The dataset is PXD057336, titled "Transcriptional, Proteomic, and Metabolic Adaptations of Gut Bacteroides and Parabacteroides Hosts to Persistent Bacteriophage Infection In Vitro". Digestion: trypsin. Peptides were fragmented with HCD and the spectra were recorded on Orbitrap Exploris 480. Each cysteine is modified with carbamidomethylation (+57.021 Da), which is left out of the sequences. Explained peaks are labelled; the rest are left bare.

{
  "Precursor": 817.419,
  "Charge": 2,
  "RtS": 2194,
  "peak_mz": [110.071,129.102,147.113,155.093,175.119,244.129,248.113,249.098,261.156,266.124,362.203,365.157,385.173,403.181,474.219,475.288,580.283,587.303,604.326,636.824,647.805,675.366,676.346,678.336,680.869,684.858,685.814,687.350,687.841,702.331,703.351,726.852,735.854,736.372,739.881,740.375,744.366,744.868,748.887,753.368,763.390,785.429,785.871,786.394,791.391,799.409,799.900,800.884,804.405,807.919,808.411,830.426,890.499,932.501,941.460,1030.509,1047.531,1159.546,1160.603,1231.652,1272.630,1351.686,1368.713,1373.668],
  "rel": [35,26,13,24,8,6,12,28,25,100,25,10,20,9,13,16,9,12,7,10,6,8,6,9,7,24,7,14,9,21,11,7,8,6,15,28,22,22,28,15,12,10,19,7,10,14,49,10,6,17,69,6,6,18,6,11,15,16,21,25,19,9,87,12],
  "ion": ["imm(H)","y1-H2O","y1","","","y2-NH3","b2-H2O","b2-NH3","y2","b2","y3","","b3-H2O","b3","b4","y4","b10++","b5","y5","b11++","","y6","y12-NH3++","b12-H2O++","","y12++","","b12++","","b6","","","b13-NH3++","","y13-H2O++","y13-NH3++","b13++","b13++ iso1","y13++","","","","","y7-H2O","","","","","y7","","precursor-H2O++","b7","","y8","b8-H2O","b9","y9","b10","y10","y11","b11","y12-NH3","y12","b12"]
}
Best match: HQHALDKEAELTNK - 99%
PTMs: none | Chemical formula: C69H112N22O24 | Theoretical neutral mass: 1632.8220 Da | Bond coverage: 13 of 13 | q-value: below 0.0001 | Measured neutral mass: 1632.823 Da | Order not shown by the fragments: none